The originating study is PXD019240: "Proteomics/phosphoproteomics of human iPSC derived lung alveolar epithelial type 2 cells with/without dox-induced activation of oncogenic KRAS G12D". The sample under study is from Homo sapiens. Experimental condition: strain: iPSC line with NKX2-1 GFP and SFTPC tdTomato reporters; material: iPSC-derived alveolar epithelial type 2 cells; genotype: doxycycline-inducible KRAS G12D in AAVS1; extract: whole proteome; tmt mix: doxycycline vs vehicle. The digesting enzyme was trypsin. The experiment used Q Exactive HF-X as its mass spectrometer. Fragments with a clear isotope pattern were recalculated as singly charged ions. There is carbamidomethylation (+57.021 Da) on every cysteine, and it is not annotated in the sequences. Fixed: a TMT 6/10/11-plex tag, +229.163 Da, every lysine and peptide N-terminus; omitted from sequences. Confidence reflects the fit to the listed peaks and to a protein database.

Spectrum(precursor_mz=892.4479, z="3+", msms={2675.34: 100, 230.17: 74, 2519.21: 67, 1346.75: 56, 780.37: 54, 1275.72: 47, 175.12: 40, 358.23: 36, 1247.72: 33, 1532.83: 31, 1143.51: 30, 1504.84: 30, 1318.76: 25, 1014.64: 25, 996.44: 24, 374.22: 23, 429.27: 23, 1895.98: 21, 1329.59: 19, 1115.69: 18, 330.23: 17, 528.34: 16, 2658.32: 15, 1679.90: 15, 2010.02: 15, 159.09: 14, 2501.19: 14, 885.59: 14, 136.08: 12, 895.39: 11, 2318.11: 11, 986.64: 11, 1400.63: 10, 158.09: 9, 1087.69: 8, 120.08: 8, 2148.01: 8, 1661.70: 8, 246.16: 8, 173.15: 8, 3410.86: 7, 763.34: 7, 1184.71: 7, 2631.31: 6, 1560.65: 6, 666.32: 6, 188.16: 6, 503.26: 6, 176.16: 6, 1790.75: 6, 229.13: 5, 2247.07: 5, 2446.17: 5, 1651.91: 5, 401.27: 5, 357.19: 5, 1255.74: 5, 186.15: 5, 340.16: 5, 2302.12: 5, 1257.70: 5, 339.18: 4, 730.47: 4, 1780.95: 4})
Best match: QAVKETCAWFTDNYEQAR, 99%
Chemical formula: C112[13C]8H181N29[15N]2O36S
Calculated mass: 2674.3215 Da
Error: +0.1 ppm
Cleavages seen: 17 of 17
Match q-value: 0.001
Protein match: GDP-L-fucose synthase (GFUS, Q13630)
Matched peaks: 120.08 is F immonium, 136.08 is Y immonium, 158.09 is y(1)-NH3, 159.09 is W immonium, 175.12 is y(1), 229.13 is y(2)-NH3, 230.17 is whole tag, 246.16 is y(2), 330.23 is a(1), 357.19 is y(3)-NH3, 358.23 is b(1), 374.22 is y(3), 401.27 is a(2), 429.27 is b(2), 503.26 is y(4), 528.34 is b(3), 666.32 is y(5), 763.34 is y(6)-NH3, 780.37 is y(6), 885.59 is b(4), 895.39 is y(7), 986.64 is a(5), 996.44 is y(8), 1014.64 is b(5), 1087.69 is a(6), 1115.69 is b(6), 1143.51 is y(9), 1247.72 is a(7), 1257.70 is b(7)-H2O, 1275.72 is b(7), 1318.76 is a(8), 1329.59 is y(10), 1346.75 is b(8), 1400.63 is y(11), 1504.84 is a(9), 1532.83 is b(9), 1560.65 is y(12), 1651.91 is a(10), 1661.70 is y(13), 1679.90 is b(10), 1780.95 is b(11), 1790.75 is y(14), 1895.98 is b(12), 2010.02 is b(13), 2148.01 is y(15), 2247.07 is y(16), 2302.12 is b(15), 2318.11 is y(17), 2675.34 is prec